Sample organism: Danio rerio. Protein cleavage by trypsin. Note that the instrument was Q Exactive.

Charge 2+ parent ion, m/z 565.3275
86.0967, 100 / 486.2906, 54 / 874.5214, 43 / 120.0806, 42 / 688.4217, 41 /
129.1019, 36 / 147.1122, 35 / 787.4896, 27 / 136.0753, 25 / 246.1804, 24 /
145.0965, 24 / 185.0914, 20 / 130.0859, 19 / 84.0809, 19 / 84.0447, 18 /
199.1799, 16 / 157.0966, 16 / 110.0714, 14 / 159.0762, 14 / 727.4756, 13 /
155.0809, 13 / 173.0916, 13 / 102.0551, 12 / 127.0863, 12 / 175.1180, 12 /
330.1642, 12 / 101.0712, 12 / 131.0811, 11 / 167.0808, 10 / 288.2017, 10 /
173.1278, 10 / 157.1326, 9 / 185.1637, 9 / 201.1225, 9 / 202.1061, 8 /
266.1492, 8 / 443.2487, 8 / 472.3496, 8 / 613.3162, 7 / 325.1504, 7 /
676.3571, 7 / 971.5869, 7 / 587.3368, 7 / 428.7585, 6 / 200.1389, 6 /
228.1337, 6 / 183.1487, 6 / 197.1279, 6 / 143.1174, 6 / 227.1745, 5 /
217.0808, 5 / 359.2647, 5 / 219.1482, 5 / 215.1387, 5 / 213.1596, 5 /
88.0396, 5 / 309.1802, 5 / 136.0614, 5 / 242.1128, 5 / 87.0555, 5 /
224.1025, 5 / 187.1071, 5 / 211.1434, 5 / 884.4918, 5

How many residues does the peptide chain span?
11 residues in total.

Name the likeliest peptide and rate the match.
* TGPSVSELIVK [near certain]

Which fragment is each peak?
86.0967: immonium L/I, 486.2906: y9^2, 874.5214: y8, 688.4217: y6, 129.1019: y1-H2O, 147.1122: y1, 787.4896: y7, 246.1804: y2, 185.0914: int(PS), 130.0859: y1-NH3, 84.0809: immonium K-NH3, 84.0447: immonium E-H2O, 199.1799: int(LI-CO), 157.0966: int(PS-CO), 159.0762: b2, 155.0809: int(GP), 102.0551: immonium E, 127.0863: int(GP-CO), 330.1642: int(SEL), 131.0811: a2, 167.0808: int(PS-H2O), 185.1637: int(IV-CO), 443.2487: int(SELI), 472.3496: y4, 613.3162: int(PSVSEL), 325.1504: b4-H2O, 428.7585: y8-H2O^2, 228.1337: a3, 227.1745: int(LI), 217.0808: int(SE), 359.2647: y3, 213.1596: int(IV), 242.1128: int(GPS), 224.1025: int(GPS-H2O), 187.1071: int(SV)

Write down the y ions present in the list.
y1, y2, y3, y4, y6, y7, y8 and y9.

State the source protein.
Histone H1 (zgc:110425, Q503M9), residues 21 to 31.

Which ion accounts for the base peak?
For m/z 86.0967, the assignment is immonium L/I: the immonium ion of leucine or isoleucine.

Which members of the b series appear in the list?
b2.